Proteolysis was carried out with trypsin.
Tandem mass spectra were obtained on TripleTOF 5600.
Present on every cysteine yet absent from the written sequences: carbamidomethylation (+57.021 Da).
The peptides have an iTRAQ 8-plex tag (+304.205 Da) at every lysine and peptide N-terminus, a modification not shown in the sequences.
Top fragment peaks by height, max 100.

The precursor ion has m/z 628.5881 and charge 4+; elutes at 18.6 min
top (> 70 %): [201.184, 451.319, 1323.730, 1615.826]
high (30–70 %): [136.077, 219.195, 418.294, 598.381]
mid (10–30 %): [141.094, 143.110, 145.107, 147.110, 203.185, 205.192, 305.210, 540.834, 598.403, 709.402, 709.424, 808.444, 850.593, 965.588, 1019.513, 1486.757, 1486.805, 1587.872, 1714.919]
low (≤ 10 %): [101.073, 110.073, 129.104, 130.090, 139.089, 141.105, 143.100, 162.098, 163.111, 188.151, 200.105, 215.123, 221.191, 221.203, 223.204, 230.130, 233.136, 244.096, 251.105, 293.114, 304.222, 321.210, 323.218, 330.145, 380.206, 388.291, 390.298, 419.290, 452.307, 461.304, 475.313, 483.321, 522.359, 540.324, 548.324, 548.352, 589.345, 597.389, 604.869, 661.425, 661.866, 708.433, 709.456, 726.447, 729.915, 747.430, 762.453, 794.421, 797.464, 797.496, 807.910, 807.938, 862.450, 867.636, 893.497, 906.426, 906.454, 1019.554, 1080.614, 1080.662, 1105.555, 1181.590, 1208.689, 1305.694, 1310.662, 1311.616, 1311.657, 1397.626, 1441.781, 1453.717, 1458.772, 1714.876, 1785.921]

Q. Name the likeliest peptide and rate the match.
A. IKDDQDYEVAQFK
Assignment confidence: 99%

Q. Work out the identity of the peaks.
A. imm Y (136.077); internal YE (293.114); a1 (390.298); b1 (418.294); y1 (451.319); b3²⁺ (483.321); b4²⁺ (540.834); y2 (598.381); b5²⁺ (604.869); y3-H2O (708.433); y3-NH3 (709.424); y3 (726.447); y4 (797.496); b2 (850.593); b4 (1080.662); b5 (1208.689); b6 (1323.730); b7 (1486.805); b8 (1615.826); b9 (1714.919); b10 (1785.921)